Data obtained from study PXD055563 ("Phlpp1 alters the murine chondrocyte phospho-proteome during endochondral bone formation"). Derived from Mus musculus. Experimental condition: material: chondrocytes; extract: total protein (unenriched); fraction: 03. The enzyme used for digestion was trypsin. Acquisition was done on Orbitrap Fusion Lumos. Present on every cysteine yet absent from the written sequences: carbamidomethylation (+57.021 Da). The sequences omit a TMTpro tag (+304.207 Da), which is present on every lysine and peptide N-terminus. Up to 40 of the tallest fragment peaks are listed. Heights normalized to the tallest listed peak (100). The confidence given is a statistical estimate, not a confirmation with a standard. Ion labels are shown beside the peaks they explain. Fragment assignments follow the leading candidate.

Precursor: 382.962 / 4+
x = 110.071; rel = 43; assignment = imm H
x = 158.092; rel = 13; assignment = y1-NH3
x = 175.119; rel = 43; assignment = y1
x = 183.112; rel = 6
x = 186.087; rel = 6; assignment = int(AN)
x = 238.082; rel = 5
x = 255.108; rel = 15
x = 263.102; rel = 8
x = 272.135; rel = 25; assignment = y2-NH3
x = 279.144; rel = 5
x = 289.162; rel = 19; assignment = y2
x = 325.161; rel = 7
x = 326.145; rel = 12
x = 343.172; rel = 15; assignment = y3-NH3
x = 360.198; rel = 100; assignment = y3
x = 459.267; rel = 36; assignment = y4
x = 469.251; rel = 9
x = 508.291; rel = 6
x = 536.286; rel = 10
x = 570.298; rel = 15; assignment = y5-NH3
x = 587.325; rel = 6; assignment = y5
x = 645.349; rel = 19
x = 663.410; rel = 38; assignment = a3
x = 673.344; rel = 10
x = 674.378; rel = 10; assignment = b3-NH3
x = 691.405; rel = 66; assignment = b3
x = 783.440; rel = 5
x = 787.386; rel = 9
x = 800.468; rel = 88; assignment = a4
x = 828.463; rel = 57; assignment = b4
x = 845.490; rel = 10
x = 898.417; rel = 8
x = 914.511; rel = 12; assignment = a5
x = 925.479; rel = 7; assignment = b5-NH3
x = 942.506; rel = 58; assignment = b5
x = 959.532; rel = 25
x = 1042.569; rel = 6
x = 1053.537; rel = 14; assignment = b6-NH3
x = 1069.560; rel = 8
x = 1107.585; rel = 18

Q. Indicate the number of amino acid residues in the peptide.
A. 10 residues.

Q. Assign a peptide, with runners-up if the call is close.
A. RTEHNQVANR
Probability: 99%

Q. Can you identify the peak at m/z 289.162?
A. The m/z 289.162 peak is y2, meaning the last 2 residues (NR), charge 1+.

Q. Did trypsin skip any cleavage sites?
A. The enzyme failed to cut after R1, giving a count of 1.

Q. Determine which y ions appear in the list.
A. y1, y2, y3, y4 and y5.

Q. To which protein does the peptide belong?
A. Isoform Delta of Lamina-associated polypeptide 2, isoforms beta/delta/epsilon/gamma (Tmpo, Q61029-2), residues 215 to 224.